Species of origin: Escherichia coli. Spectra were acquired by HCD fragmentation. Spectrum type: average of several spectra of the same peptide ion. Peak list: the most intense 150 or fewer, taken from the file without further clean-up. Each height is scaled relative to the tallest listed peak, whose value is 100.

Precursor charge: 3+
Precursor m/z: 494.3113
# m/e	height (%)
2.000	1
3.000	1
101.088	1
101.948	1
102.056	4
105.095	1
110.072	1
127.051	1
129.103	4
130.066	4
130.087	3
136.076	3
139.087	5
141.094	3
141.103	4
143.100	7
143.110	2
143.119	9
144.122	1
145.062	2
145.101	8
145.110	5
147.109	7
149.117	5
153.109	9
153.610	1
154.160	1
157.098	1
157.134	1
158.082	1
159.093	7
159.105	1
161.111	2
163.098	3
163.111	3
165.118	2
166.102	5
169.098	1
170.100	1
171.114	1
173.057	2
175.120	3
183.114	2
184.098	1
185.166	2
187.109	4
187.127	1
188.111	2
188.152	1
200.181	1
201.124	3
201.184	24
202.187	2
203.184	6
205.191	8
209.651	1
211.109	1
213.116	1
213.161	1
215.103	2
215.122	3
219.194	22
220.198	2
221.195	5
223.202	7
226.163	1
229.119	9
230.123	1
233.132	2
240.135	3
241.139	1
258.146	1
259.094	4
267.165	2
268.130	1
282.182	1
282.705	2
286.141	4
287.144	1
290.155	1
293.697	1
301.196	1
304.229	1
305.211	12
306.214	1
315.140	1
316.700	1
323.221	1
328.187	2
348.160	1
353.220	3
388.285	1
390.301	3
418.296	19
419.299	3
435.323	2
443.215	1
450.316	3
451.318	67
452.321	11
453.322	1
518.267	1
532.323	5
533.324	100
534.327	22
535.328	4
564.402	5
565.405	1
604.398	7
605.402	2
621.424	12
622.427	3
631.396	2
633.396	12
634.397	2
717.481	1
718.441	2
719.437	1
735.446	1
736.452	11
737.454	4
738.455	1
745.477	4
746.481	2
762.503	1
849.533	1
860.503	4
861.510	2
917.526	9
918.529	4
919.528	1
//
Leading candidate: [+304.2054]-LDVLDGLK[+304.2054], very strong
PTMs: an iTRAQ 8-plex tag on the N-terminus and an iTRAQ 8-plex tag on K8
Share of listed intensity explained: 60%
Order not shown by the fragments: none
Explained peaks: 451.318 -> y1 +K[+304.2054], 226.163 -> y1^2+, 564.402 -> y2 +L, 282.705 -> y2^2+, 621.424 -> y3 +G, 736.452 -> y4 +D, 849.533 -> y5 +L, 532.323 -> y7^2+ +DV, 418.296 -> b1 +[+304.2054]-L, 533.324 -> b2 +D, 745.477 -> b4 +VL, 860.503 -> b5 +D, 917.526 -> b6 +G, 718.441 -> y4-H2O, 390.301 -> a1, 604.398 -> a3, 717.481 -> a4, 143.119 -> int GL-CO, 145.062 -> int DG-CO, 171.114 -> int GL, 173.057 -> int DG, 185.166 -> int VL-CO, 187.109 -> int DV-CO, 201.124 -> int LD-CO, 213.161 -> int VL, 215.103 -> int DV, 229.119 -> int LD, 286.141 -> int LDG, 328.187 -> int DVL, 443.215 -> int DVLD, 305.211 -> cleaved tag, 144.122 -> int GL-CO 13C, 230.123 -> int LD 13C, 287.144 -> int LDG 13C, 306.214 -> cleaved tag 13C, 419.299 -> b1 13C, 452.321 -> y1 13C, 453.322 -> y1 13C2, 534.327 -> b2 13C, 535.328 -> b2 13C2, 565.405 -> y2 13C, 605.402 -> a3 13C, 622.427 -> y3 13C, 719.437 -> y4-H2O 13C, 737.454 -> y4 13C, 738.455 -> y4 13C2, 746.481 -> b4 13C, 861.510 -> b5 13C, 918.529 -> b6 13C, 919.528 -> b6 13C2